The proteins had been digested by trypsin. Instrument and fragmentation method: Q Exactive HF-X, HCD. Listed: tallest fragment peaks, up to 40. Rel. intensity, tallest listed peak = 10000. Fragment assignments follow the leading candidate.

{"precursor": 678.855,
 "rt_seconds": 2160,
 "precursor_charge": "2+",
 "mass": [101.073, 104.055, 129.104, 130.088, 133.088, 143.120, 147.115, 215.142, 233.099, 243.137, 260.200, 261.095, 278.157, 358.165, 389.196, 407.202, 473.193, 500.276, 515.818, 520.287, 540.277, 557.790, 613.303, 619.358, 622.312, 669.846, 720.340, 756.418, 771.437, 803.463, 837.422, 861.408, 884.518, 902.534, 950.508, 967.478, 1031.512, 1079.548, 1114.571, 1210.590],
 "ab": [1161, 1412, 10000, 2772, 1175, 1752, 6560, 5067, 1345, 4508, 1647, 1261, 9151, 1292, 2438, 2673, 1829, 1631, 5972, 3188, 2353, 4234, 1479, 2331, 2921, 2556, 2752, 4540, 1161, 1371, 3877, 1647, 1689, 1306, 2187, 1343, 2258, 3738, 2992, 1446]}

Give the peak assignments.
147.115 [y1 +K] | 278.157 [y2 +M] | 407.202 [y3 +E] | 520.287 [y4 +I] | 619.358 [y5 +V] | 756.418 [y6 +H] | 884.518 [y7 +K] | 500.276 [y8²⁺ +D] | 1114.571 [y9 +D] | 557.790 [y9²⁺] | 622.312 [y10²⁺ +E] | 243.137 [b2 +LE] | 358.165 [b3 +D] | 473.193 [b4 +D] | 837.422 [b7 +KHV] | 950.508 [b8 +I] | 1079.548 [b9 +E] | 540.277 [b9²⁺] | 1210.590 [b10 +M] | 129.104 [y1-H2O] | 130.088 [y1-NH3] | 613.303 [y10-H2O²⁺] | 720.340 [b6-H2O] | 215.142 [a2] | 669.846 [parent-H2O²⁺] | 233.099 [EM-CO internal] | 261.095 [EM internal] | 104.055 [immonium M]

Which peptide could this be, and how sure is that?
LEDDKHVIEMK
Certainty: 99%

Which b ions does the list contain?
b2, b3, b4, b7, b8, b9 and b10.

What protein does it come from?
Large ribosomal subunit protein bL9 (rplI, A0AAW8REQ6, Carnobacterium divergens), residues 72 to 82.

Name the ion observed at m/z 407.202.
The ion y3 gives the peak at m/z 407.202; it corresponds to the last 3 residues (EMK), charge 1+.

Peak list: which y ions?
y1, y2, y3, y4, y5, y6, y7, y8, y9 and y10.